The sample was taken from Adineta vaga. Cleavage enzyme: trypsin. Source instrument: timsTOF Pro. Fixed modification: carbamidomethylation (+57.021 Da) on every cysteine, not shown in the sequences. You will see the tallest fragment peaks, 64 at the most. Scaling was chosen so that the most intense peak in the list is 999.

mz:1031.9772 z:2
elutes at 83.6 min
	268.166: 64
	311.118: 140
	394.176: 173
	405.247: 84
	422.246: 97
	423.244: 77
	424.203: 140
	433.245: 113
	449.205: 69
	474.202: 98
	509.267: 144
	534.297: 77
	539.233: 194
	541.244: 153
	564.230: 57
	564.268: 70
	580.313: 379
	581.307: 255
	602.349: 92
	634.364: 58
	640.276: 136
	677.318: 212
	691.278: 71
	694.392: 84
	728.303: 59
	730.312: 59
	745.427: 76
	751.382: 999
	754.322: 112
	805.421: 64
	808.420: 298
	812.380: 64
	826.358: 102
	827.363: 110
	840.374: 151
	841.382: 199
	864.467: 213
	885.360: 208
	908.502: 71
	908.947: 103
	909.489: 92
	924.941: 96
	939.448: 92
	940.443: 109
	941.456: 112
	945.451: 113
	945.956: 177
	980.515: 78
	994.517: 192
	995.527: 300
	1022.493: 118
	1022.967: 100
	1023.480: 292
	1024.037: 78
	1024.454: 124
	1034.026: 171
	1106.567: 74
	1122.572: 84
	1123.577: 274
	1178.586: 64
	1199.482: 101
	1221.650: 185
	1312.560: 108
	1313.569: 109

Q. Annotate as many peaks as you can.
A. 394.176 (y3); 541.244 (y4); 751.382 (y6); 864.467 (y7); 1178.586 (y10); 945.451 (y16^2); 311.118 (b2); 424.203 (b3); 539.233 (b4); 640.276 (b5); 754.322 (b6); 885.360 (b7); 1199.482 (b10); 1312.560 (b11); 1022.967 (parent-H2O^2); 945.956 (y16^2 M+1); 1313.569 (b11 M+1)

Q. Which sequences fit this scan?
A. (ac)-MHLDTNMGEQLPLFSCK (99%)

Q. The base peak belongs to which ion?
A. The ion y6 gives the peak at m/z 751.382; it corresponds to the last 6 residues (PLFSCK), charge 1+.

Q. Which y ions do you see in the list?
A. y3, y4, y6, y7, y10 and y16.